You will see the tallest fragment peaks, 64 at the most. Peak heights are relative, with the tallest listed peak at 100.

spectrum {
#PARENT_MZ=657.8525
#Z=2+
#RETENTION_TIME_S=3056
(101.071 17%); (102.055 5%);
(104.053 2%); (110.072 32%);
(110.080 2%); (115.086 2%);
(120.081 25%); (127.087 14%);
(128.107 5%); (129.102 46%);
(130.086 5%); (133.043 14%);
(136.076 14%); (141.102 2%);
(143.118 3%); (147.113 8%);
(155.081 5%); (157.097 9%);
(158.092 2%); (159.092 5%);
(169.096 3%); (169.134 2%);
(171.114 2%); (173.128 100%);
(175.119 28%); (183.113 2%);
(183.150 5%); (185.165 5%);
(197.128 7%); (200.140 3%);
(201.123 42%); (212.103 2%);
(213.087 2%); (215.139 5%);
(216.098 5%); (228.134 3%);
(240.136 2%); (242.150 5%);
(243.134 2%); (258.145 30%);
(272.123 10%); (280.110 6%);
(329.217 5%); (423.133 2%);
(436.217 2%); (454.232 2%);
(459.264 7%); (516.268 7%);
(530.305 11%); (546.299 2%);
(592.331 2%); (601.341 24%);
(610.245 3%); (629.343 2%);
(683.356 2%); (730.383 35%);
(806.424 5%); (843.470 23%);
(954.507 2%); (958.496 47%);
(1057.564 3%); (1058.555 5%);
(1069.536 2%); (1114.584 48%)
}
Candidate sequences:
1. TVGVDIEAAGAGVR	99%
Precursor error: -2.6 ppm
Explained intensity: 67%
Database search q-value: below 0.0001
Stretches of unproven order: T1-V2, G10-V13
Peak assignments:
102.055  immonium E
129.102  VG-CO internal
157.097  VG internal
158.092  y1-NH3
173.128  a2
175.119  y1
183.113  b2-H2O
201.123  b2
215.139  IE-CO internal
228.134  AGV internal
240.136  b3-H2O
243.134  IE internal
258.145  b3
272.123  GVD internal
454.232  b5-H2O
459.264  y5
530.305  y6
601.341  y7
730.383  y8
843.470  y9
958.496  y10
1057.564  y11
1114.584  y12

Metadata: This sample is of Dreissena polymorpha origin. The enzyme used for digestion was trypsin. Data acquired on Q Exactive HF.